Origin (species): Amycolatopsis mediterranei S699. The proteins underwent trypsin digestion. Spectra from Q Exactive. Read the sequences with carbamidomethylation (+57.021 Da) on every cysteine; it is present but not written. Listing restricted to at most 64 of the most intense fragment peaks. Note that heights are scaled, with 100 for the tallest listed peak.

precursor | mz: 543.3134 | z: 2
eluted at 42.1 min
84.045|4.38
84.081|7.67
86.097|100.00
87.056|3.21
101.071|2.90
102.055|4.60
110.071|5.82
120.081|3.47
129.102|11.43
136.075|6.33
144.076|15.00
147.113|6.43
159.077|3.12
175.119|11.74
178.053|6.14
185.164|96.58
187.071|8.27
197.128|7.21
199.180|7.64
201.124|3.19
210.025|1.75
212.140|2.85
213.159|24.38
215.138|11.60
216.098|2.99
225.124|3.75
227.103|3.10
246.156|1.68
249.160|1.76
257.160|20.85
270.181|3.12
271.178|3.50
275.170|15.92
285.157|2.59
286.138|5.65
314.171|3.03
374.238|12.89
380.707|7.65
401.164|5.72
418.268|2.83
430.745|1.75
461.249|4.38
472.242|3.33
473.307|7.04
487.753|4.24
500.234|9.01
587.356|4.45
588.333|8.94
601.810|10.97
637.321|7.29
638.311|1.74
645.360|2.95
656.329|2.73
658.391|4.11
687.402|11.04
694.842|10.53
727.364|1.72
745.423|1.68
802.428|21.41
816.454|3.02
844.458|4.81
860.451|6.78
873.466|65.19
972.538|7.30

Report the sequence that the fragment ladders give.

The precursor at m/z 543.3134, charge 2+, has a neutral mass of 1084.612 Da.

y-ion ladder, read starting at the C-terminus, from H2O plus a proton (19.018):
y1 147.113: +128.095 = K
y 275.170: +128.057 = perhaps Q, or A + G (order unknown)
y 374.238: +99.068 = V
y 473.307: +99.069 = V
y 588.333: +115.026 = D
y 687.402: +99.069 = V
y 873.466: +186.064 = perhaps W, or A + D, or E + G (order unknown)
y 972.538: +99.072 = V
Beyond the last y ion, up to the whole peptide (MH+): 113.08 = L/I

b series, read from the N-terminus, beginning at a proton (1.007):
b2 213.159: +212.152 = perhaps L/I + V (order unknown)
b3 270.181: +57.022 = G

b 270.181 plus y 687.402 differs from the neutral mass plus two protons by 129.04 = E

That gives LVGEVDVV{128.057}K; these steps do not settle the rest. L is written for L/I.

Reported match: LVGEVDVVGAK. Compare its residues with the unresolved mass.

128.057: GA, 128.059 by calculation
Total: 1084.613 Da calculated, 1084.612 Da from the precursor.

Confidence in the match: 0.99
Fragment ions: 84.045 (immonium E-H2O); 84.081 (immonium K-NH3); 86.097 (immonium L/I); 102.055 (immonium E); 129.102 (y1-H2O); 147.113 (y1); 159.077 (int. GE-CO); 185.164 (a2); 187.071 (int. GE); 201.124 (y2-NH3); 213.159 (b2); 257.160 (y3-H2O); 270.181 (b3); 275.170 (y3); 286.138 (int. VGE); 314.171 (int. VDV); 374.238 (y4); 401.164 (int. GEVD); 473.307 (y5); 588.333 (y6); 687.402 (y7); 873.466 (y9); 972.538 (y10)